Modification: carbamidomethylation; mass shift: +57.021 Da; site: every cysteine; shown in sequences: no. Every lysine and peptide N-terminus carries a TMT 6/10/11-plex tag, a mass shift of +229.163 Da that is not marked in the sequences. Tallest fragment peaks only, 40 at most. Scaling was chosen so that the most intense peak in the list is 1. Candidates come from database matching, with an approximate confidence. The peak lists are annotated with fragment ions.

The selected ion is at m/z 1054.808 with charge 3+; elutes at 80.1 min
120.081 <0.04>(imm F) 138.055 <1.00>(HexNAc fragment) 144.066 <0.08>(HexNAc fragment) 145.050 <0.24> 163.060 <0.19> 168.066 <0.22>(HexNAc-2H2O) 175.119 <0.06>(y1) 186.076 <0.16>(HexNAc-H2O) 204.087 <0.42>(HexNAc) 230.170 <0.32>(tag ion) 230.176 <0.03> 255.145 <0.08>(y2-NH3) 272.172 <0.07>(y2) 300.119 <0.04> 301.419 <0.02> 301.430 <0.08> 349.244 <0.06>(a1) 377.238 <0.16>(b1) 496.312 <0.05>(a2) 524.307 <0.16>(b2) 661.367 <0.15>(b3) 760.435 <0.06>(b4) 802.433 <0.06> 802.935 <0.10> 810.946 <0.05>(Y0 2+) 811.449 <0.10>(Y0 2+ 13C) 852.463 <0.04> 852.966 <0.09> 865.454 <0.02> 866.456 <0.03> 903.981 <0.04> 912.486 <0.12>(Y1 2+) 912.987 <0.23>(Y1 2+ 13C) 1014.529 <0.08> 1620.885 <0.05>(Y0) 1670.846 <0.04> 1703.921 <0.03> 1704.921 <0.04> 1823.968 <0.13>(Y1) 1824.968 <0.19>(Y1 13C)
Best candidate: FFHVN[Glycan:HexNAc2Hex7]GSAFLPR via the M+1 peak
P(correct): 90%
PTMs: an N-glycan of composition HexNAc2Hex7 on N5 | Molecular formula: C133[13C]4H210N21[15N]O62 | Theoretical neutral mass: 3160.4061 Da | Cleavages seen: 6 of 11 | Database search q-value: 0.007 | Source protein: BTB/POZ domain-containing protein 17 (Btbd17, Q9DB72) | Residues: 303-314 | Observed mass: 3161.402 Da (M+1 peak)

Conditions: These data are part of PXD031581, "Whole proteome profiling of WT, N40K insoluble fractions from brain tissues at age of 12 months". Sample source (organism): Mus musculus. Digestion was done with trypsin. Instrument: Q Exactive HF; fragmentation: HCD.